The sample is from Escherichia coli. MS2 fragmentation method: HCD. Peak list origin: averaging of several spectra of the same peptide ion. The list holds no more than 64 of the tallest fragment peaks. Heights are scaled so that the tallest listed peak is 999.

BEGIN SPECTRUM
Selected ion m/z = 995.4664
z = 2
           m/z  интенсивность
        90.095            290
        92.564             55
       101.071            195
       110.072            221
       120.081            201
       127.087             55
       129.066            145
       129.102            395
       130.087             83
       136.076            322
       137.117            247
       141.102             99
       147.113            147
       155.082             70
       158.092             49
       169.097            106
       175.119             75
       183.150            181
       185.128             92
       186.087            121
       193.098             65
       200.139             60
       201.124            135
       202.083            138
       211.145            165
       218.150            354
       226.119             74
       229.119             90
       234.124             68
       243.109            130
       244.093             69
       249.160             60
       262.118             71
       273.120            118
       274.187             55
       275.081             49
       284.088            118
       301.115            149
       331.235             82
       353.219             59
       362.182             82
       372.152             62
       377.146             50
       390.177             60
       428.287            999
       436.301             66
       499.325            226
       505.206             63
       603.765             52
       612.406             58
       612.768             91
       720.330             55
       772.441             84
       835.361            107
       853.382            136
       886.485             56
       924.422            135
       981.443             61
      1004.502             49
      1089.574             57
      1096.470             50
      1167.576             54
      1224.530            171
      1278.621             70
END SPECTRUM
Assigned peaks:
| m/z | ion |
|---|---|
| 147.113 | y1+ +K |
| 218.150 | y2+ +A |
| 331.235 | y3+ +L |
| 428.287 | y4+ +P |
| 499.325 | y5+ +A |
| 612.406 | y6+ +L |
| 772.441 | y7+ +C[+57.0215] |
| 886.485 | y8+ +N |
| 1278.621 | y12+ |
| 129.102 | y1-H2O+ |
| 130.087 | y1-NH3+ |
| 200.139 | y2-H2O+ |
| 201.124 | y2-NH3+ |
| 353.219 | int(APLA) |
Assignment: Q[-17.0265]DIVSN[+0.9840]ASCTTNC[+57.0215]LAPLAK
Confidence: 98%
Modifications: cyclisation to pyroglutamate on Q1, deamidation on N6 and carbamidomethylation on C13 | Formula: C82H136N22O31S2 | Calculated mass: 1988.9183 Da | Protein: Glyceraldehyde-3-phosphate dehydrogenase A (gapA, P0A9B2) | Position in protein: 142-160 | Residues whose order the peaks leave open: Q1-A7, S8-T11